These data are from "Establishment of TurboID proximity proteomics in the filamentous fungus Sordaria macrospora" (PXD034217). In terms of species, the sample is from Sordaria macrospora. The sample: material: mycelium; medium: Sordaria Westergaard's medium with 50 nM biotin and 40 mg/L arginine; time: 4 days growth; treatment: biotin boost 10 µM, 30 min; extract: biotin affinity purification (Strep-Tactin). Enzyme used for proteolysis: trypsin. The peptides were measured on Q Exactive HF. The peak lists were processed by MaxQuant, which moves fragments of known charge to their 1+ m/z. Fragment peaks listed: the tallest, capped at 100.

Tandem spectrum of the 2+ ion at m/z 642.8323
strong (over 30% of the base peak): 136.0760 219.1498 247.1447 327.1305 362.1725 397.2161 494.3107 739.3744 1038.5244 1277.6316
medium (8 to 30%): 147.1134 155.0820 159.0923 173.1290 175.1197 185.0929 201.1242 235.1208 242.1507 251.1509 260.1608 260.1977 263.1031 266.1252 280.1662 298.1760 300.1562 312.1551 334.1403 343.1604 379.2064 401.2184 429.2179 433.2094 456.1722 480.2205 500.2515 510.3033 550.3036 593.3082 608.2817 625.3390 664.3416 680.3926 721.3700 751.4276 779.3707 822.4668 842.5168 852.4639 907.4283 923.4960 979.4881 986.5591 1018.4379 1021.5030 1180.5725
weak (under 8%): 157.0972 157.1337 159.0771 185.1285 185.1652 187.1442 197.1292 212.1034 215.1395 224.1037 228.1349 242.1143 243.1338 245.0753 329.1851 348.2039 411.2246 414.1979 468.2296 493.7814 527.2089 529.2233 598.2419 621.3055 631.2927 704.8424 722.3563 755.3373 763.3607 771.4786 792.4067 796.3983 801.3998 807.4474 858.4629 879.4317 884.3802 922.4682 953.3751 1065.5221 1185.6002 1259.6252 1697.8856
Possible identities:
1) VFDALNDIHQL, probability 99%
Monoisotopic mass: 1283.6510 Da
Matched intensity: 38%
Cleavages seen: 9 of 10
Organism: Sordaria macrospora
Stretches of unproven order: Q10-L11
Peak identities: 219.1498 (a2), 242.1507 (y2-H2O), 243.1338 (y2-NH3), 247.1447 (b2), 260.1608 (y2), 300.1562 (internal DAL), 334.1403 (internal FDA), 343.1604 (internal LND), 362.1725 (b3), 397.2161 (y3), 414.1979 (internal DALN), 433.2094 (b4), 480.2205 (internal NDIH), 510.3033 (y4), 625.3390 (y5), 721.3700 (y6-H2O), 722.3563 (y6-NH3), 739.3744 (y6), 852.4639 (y7), 923.4960 (y8), 1021.5030 (y9-NH3), 1038.5244 (y9), 1185.6002 (y10)